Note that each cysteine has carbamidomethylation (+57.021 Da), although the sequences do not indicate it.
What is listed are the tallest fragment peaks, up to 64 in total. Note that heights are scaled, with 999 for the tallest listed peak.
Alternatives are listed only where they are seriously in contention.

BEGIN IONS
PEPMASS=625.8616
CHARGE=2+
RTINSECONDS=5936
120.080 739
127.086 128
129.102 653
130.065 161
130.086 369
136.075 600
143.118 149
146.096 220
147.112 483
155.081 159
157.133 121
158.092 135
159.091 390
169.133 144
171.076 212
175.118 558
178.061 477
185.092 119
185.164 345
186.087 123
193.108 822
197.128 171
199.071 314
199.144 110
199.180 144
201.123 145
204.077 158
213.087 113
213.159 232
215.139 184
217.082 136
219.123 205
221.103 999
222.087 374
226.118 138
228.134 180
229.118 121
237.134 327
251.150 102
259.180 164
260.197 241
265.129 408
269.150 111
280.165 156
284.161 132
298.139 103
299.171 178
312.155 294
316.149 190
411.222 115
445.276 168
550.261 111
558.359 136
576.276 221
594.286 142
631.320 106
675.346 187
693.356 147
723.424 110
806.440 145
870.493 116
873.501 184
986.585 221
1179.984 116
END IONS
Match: [Delta:H(2)C(2)]-THIDTVINALK - probable, 85%
Modified residues: an acetaldehyde adduct on the N-terminus
Monoisotopic mass: 1249.7030 Da
Error: +4.5 ppm
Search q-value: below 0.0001
Taxon: Homo sapiens
Stretches of unproven order: T1-H2, D4-T5, N8-A9
Assignments: 129.102 y1-H2O; 130.086 y1-NH3; 147.112 y1; 237.134 a2; 260.197 y2; 265.129 b2; 298.139 internal DTV-H2O; 299.171 internal INA; 316.149 internal DTV; 445.276 y4; 558.359 y5; 576.276 b5-H2O; 594.286 b5; 675.346 b6-H2O; 693.356 b6; 806.440 b7; 873.501 y8; 986.585 y9

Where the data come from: Biological source: Homo sapiens. The study characterises S656, a molecular glue degrader that drives CRL4-dependent degradation of cyclin K, found in a phenotypic screen of primary acute myeloid leukemia specimens. Whole-proteome mass spectrometry compared OCI-AML5 cells treated for 5 hours with 8 µM S656 or DMSO vehicle in biological triplicate. Digestion protease: trypsin. The measurements used Q Exactive HF as the mass spectrometer and HCD for fragmentation.